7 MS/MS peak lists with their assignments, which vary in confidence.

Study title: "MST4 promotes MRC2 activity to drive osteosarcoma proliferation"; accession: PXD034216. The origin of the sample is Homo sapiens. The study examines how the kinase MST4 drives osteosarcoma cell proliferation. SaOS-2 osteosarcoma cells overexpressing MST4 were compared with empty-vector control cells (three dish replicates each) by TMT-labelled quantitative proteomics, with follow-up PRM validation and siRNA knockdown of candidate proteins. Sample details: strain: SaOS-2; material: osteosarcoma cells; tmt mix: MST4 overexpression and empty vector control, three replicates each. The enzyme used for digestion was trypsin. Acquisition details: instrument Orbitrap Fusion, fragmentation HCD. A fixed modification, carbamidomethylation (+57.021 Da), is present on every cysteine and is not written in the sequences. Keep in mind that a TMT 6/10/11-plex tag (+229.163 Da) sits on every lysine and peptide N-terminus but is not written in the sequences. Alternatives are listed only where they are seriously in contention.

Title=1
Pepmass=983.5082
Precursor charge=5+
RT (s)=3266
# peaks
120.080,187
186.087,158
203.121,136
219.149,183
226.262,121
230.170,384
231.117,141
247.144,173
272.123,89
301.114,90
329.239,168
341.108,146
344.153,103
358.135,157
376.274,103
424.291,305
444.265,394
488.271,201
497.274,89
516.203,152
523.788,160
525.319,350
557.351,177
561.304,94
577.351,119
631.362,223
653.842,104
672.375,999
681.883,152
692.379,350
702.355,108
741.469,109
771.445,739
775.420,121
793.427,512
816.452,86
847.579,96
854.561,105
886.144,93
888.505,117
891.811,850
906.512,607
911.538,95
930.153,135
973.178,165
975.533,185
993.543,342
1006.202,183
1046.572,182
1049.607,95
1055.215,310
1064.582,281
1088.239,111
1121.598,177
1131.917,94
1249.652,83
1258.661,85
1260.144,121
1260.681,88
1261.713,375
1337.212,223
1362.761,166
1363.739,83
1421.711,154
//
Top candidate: FTVDTISAGQGDVMVFVEDPEGNKEEAQVTPDSDKNK
Est. probability: 0.99
Interpreted peaks: imm(F) at 120.080; int(GQ) at 186.087; int(VM-CO) at 203.121; int(VF-CO) at 219.149; tag ion at 230.170; int(VM) at 231.117; int(VF) at 247.144; int(GDV) at 272.123; int(QGD) at 301.114; int(SAGQ) at 344.153; int(GQGD) at 358.135; y_1 at 376.274; y_3(2+) at 424.291; y_5(2+) at 525.319; b_3 at 577.351; y_7(2+) at 631.362; y_8(2+) at 681.883; b_4 at 692.379; b_5-H2O at 775.420; b_5 at 793.427; y_16(3+) at 816.452; y_3 at 847.579; b_6-H2O at 888.505; y_18(3+) at 891.811; b_6 at 906.512; y_19(3+) at 930.153; y_20(3+) at 973.178; b_7-H2O at 975.533; b_7 at 993.543; y_21(3+) at 1006.202; b_8-H2O at 1046.572; y_22(3+) at 1055.215; b_8 at 1064.582; y_23(3+) at 1088.239; b_9 at 1121.598; y_24(3+) at 1131.917; b_10 at 1249.652; y_7 at 1261.713; y_18(2+) at 1337.212; y_8 at 1362.761; b_12 at 1421.711

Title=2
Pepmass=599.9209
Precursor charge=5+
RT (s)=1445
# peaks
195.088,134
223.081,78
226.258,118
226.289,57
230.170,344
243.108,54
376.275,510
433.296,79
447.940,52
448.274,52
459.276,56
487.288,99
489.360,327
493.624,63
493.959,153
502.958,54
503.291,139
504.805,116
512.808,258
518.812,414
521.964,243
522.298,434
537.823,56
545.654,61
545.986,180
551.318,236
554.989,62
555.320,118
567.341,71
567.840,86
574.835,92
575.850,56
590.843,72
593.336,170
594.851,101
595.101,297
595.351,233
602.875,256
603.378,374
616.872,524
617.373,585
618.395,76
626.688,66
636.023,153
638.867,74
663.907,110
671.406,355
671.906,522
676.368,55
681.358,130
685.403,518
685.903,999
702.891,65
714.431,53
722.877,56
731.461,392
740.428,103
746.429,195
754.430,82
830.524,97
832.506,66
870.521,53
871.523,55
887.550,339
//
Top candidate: KQEEQMETEQQNKDEGK
Est. probability: 0.90
Interpreted peaks: tag ion at 230.170; y_1 at 376.275; y_2 at 433.296; b_4(2+) at 487.288; b_5(2+) at 551.318; y_6(2+) at 574.835; y_7(2+) at 638.867; b_7(2+) at 681.358; y_8(2+) at 702.891; b_8-H2O(2+) at 722.877

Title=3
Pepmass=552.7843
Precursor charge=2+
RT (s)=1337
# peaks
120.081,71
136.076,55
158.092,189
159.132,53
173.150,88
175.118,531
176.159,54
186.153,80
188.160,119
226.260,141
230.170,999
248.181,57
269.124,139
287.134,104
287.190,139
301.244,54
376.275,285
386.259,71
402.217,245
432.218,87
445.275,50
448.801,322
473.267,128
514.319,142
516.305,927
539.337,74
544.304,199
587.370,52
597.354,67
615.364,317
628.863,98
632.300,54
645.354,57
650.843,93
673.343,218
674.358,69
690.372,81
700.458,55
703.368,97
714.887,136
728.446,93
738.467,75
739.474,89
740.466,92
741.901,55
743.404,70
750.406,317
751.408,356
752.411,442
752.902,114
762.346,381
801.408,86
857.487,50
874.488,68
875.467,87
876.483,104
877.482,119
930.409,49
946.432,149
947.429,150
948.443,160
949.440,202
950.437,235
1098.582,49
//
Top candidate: GWAEQER
Est. probability: 0.99
Interpreted peaks: y_1-NH3 at 158.092; y_1 at 175.118; tag ion at 230.170; y_2-NH3 at 287.134; b_1 at 287.190; y_3 at 432.218; a_2 at 445.275; b_2 at 473.267; a_3 at 516.305; b_3 at 544.304; y_5 at 632.300; a_4 at 645.354; b_4 at 673.343; b_5 at 801.408

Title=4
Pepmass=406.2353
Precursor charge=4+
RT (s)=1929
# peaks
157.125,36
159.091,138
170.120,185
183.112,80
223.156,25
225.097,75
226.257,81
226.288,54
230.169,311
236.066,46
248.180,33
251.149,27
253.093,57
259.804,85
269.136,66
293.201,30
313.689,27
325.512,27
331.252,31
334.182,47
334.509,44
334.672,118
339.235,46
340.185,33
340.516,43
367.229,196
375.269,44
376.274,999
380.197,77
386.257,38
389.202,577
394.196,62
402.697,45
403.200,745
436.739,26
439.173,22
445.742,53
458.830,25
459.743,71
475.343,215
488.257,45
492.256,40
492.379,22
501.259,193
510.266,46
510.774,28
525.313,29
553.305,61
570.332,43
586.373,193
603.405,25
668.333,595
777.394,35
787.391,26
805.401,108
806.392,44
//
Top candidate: HWDHLTQVK
Est. probability: 0.99
Interpreted peaks: imm(W) at 159.091; int(HL-CO) at 223.156; int(DH-CO) at 225.097; tag ion at 230.169; int(HL) at 251.149; int(DH) at 253.093; b_4(3+) at 269.136; b_3(2+) at 334.672; a_1 at 339.235; b_6(3+) at 340.516; b_1 at 367.229; y_1 at 376.274; b_4-H2O(2+) at 394.196; b_4(2+) at 403.200; int(WDH) at 439.173; b_5(2+) at 459.743; y_2 at 475.343; b_6-H2O(2+) at 501.259; b_6(2+) at 510.266; a_2 at 525.313; b_2 at 553.305; y_3-NH3 at 586.373; y_3 at 603.405; b_3 at 668.333; a_4 at 777.394; b_4 at 805.401

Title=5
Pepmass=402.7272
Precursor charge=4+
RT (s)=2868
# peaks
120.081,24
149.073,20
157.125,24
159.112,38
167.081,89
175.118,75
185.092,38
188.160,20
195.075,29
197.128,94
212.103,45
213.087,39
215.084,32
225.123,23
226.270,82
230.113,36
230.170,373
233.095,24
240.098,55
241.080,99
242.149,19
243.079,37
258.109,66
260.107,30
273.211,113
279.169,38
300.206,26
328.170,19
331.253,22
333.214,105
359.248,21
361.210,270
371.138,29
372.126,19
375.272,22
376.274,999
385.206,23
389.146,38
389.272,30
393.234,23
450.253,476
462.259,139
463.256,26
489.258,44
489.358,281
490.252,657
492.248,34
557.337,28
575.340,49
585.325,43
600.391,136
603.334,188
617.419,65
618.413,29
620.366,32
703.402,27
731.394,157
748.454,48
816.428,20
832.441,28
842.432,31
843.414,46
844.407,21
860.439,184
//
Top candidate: MELQEMQLK
Est. probability: 0.50
Could also be: MEIQEMQLK (0.50)
Leucine and isoleucine cannot be told apart here.
Interpreted peaks (best match): int(QE-CO) at 230.113; tag ion at 230.170; int(QE-H2O) at 240.098; int(LQ) at 242.149; int(QE) at 258.109; int(MQ) at 260.107; a_1 at 333.214; y_1-NH3 at 359.248; b_1 at 361.210; int(QEM-H2O) at 371.138; y_1 at 376.274; int(QEM) at 389.146; a_2 at 462.259; y_2 at 489.358; b_2 at 490.252; a_3 at 575.340; b_3-H2O at 585.325; y_3-NH3 at 600.391; b_3 at 603.334; y_3 at 617.419; a_4 at 703.402; b_4 at 731.394; y_4 at 748.454; a_5 at 832.441; b_5-H2O at 842.432; b_5-NH3 at 843.414; b_5 at 860.439

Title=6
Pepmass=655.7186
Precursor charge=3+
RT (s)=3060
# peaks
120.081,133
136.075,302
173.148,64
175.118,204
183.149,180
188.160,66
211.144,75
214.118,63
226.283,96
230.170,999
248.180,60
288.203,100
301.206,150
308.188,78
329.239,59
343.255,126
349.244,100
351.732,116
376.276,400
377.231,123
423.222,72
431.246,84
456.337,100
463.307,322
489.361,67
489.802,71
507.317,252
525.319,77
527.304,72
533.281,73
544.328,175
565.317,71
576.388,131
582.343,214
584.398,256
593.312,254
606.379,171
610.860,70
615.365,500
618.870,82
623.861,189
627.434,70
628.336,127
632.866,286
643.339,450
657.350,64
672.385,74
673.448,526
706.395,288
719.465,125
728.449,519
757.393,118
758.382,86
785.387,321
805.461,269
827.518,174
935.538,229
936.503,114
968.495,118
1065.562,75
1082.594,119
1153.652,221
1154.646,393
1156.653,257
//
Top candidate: NSIALVSTNYPLSK
Est. probability: 0.99
Interpreted peaks: imm(Y) at 136.075; tag ion at 230.170; y_1 at 376.276; b_2 at 431.246; y_2 at 463.307; b_3-NH3 at 527.304; b_3 at 544.328; y_3 at 576.388; b_4 at 615.365; y_4 at 673.448; b_5 at 728.449; b_6 at 827.518

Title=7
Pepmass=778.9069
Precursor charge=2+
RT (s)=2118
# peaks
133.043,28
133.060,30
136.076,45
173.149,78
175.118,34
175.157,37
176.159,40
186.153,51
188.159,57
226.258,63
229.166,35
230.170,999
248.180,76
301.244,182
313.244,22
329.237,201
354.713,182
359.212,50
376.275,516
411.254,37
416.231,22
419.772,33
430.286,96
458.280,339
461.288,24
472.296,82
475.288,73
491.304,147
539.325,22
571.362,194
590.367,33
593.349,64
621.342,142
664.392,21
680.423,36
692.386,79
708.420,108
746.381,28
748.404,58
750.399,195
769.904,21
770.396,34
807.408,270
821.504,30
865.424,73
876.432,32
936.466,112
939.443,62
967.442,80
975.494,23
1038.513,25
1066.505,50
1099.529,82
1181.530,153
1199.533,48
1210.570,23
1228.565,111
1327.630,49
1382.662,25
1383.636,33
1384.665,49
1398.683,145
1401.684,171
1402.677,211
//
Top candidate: VEYADCVDK
Est. probability: 0.99
Interpreted peaks: imm(C(cam)) at 133.043; imm(Y) at 136.076; tag ion at 230.170; a_1 at 301.244; b_1 at 329.237; y_1 at 376.275; a_2 at 430.286; b_2 at 458.280; y_2 at 491.304; y_3 at 590.367; a_3 at 593.349; b_3 at 621.342; b_4 at 692.386; y_4 at 750.399; p-H2O(2+) at 769.904; p-NH3(2+) at 770.396; b_5 at 807.408; y_5 at 865.424; y_6 at 936.466; a_6 at 939.443; b_6 at 967.442; a_7 at 1038.513; b_7 at 1066.505; y_7 at 1099.529; b_8 at 1181.530; y_8-H2O at 1210.570; y_8 at 1228.565